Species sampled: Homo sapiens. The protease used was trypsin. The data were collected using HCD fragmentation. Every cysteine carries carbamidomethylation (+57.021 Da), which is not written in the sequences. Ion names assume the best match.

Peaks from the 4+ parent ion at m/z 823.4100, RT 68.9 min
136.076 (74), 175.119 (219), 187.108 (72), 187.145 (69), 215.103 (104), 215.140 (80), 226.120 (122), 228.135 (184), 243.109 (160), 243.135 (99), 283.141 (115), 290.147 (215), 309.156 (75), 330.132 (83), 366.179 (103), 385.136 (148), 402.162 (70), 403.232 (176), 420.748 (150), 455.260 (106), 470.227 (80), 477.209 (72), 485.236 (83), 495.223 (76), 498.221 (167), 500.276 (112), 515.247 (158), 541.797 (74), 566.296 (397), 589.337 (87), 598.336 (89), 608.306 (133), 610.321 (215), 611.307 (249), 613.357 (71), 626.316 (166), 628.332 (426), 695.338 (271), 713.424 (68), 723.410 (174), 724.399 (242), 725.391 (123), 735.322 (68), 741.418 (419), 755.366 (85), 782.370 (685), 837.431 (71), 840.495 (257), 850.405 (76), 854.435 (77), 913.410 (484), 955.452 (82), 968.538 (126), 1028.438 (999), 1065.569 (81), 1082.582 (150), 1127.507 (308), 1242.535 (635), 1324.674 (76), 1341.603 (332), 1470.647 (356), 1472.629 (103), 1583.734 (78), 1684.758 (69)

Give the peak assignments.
{"imm(Y)": 136.08, "y(1)": 175.12, "VD-CO internal": 187.11, "TL-CO internal": 187.15, "VD internal": 215.10, "TL internal": 215.14, "PQ internal": 226.12, "VQ internal": 228.14, "QN internal": 243.11, "LE internal": 243.14, "GPQ internal": 283.14, "y(2)": 290.15, "DVD internal": 330.13, "b(4)-NH3": 385.14, "b(4)": 402.16, "y(3)": 403.23, "LVQN internal": 455.26, "QNLE internal": 485.24, "b(5)-NH3": 498.22, "b(5)": 515.25, "y(4)": 566.30, "b(6)-H2O": 610.32, "b(6)-NH3": 611.31, "b(6)": 628.33, "y(5)": 695.34, "a(7)": 713.42, "b(7)-H2O": 723.41, "b(7)": 741.42, "y(6)": 782.37, "y(7)": 913.41, "y(16) 2+": 955.45, "b(9)": 968.54, "y(8)": 1028.44, "b(10)-NH3": 1065.57, "b(10)": 1082.58, "y(9)": 1127.51, "y(10)": 1242.54, "y(11)": 1341.60, "y(12)": 1470.65, "y(13)": 1583.73}

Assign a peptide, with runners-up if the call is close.
1. QTGDLILVQNLEGPQTLEVDVDMSEYLDR, probability 99%

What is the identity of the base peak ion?
m/z 1028.438, ion y(8), the last 8 residues (DMSEYLDR), charge 1+.